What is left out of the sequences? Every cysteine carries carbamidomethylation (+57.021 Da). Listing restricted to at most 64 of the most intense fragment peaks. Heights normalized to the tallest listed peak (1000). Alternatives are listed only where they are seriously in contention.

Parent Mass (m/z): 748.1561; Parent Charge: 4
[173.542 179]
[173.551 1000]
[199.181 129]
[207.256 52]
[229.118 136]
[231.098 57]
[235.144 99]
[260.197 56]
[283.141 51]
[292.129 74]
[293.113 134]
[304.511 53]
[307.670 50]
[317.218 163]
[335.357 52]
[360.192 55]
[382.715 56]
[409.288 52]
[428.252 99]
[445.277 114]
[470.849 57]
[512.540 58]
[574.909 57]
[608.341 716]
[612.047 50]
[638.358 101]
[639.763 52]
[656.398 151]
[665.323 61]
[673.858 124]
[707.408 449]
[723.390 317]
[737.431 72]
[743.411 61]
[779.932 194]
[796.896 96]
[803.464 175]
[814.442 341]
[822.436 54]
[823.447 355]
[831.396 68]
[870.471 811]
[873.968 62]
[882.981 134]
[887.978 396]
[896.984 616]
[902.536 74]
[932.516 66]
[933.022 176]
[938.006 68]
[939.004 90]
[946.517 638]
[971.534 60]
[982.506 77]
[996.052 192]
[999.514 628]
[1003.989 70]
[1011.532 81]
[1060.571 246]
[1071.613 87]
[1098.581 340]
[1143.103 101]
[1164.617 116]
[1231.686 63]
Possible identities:
- GNKGPLAVTEELHVISFVVEYVYQGLK, very strong, 99%
Monoisotopic mass: 2988.5961 Da
Error: -0.3 ppm
Share of listed intensity explained: 65%
Bond coverage: 15 of 26
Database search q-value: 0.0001
Protein's organism: Mus musculus
Observed mass: 2988.595 Da
Order taken from the database: G1-A7, T9-H13, L26-K27
Annotation:
int VE 229.118
int TE 231.098
y2 260.197
b3-NH3 283.141
int YQ 292.129
int EY 293.113
y3 317.218
y4-NH3 428.252
y4 445.277
y5 608.341
b7 638.358
b13 2+ 673.858
y6 707.408
b14 2+ 723.390
b8 737.431
b15 2+ 779.932
b16-H2O 2+ 814.442
b16 2+ 823.447
y7 870.471
b17-H2O 2+ 887.978
b17 2+ 896.984
b18-NH3 2+ 938.006
b18 2+ 946.517
b19 2+ 996.052
y8 999.514
b20 2+ 1060.571
y9 1098.581

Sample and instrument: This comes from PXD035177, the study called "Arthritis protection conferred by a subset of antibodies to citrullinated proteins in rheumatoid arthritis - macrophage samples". Organism: Mus musculus. Recorded for this sample: material: macrophage protein extract; treatment: LPS stimulation overnight; dose: 500 ng/ml LPS; extract: immunoprecipitation with biotinylated monoclonal antibody. Digestion: trypsin. The peptide ions were fragmented by HCD; the mass spectrometer was Orbitrap Fusion Lumos.